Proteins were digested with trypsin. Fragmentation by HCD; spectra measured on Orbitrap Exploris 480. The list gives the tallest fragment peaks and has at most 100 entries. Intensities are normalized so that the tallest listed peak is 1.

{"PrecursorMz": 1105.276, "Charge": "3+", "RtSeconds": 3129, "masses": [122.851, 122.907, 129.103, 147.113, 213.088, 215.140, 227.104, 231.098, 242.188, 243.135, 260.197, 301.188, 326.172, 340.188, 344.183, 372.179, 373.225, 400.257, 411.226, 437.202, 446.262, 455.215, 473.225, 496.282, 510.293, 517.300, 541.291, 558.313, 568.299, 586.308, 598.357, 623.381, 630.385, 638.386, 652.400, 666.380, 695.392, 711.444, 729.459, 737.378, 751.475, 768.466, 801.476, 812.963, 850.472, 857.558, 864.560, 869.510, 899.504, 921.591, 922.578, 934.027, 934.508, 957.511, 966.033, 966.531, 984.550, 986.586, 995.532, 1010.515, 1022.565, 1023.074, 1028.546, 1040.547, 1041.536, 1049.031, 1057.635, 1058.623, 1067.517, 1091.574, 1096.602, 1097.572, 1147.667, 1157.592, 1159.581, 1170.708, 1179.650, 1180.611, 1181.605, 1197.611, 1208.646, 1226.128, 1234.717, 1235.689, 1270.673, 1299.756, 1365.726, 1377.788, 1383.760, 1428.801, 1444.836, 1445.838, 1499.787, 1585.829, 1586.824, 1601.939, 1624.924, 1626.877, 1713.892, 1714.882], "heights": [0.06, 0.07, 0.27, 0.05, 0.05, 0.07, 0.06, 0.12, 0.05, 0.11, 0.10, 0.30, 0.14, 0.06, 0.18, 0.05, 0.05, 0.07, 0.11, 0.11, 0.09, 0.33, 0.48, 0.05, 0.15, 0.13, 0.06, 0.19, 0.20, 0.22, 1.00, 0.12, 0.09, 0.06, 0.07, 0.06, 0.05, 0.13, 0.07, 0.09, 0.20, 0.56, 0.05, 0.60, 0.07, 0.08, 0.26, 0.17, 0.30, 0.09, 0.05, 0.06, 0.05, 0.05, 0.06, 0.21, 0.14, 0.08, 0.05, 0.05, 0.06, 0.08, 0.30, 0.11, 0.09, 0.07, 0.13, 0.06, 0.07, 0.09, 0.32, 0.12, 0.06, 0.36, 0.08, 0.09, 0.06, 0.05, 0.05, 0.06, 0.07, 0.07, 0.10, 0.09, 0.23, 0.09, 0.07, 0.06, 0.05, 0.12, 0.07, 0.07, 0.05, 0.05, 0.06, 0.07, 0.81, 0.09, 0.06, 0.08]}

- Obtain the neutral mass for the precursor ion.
  3312.806 Da, found by subtracting 1.00728 from the m/z and multiplying the difference by 3.

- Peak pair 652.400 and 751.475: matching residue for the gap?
  The gap amounts to 99.075; the matching residue is valine (V) at residue mass 99.068.

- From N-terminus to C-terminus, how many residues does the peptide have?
  The peptide is 33 residues long.

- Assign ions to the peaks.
  147.11 y1 +K; 301.19 y3 +GP; 400.26 y4 +V; 598.36 y6 +PT; 711.44 y7 +I; 768.47 y8 +G; 899.50 y9 +M; 1028.55 y10 +E; 1157.59 y11 +E; 1270.67 y12 +L; 1383.76 y13 +L; 1585.83 y15 +SD; 1713.89 y17 +GA; 1040.55 y21(2+); 242.19 b2 +IK; 652.40 b6; 751.48 b7 +V; 864.56 b8 +I; 921.59 b9 +G; 1147.67 b11 +PE; 1234.72 b12 +S; 666.38 b13(2+) +P; 1444.84 b14 +L; 966.03 b20(2+); 1022.57 b21(2+) +L; 129.10 y1-H2O; 957.51 b20-NH3(2+); 340.19 int. PEI; 372.18 int. LEE; 411.23 int. PEIA; 510.29 int. PEIAV; 623.38 int. PEIAVI; 1023.07 b21(2+) M+1; 1445.84 b14 M+1; 1586.82 y15 M+1; 1714.88 y17 M+1

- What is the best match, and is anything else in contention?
  IKPEIAVIGPESPLGVGASDLLEEMGIPTVGPK (very strong, 99%)
Likely also present: ELTELPVEELAEKVIAGEIK/2 at m/z 1105.61, with 243.14 b2; 260.20 y2; 344.18 b3; 446.26 y4; 473.23 b4; 517.30 y5; 586.31 b5; 630.39 y6; 986.59 y9; 1057.64 y10; 1170.71 y11; 1299.76 y12; 1428.80 y13; 1624.92 y15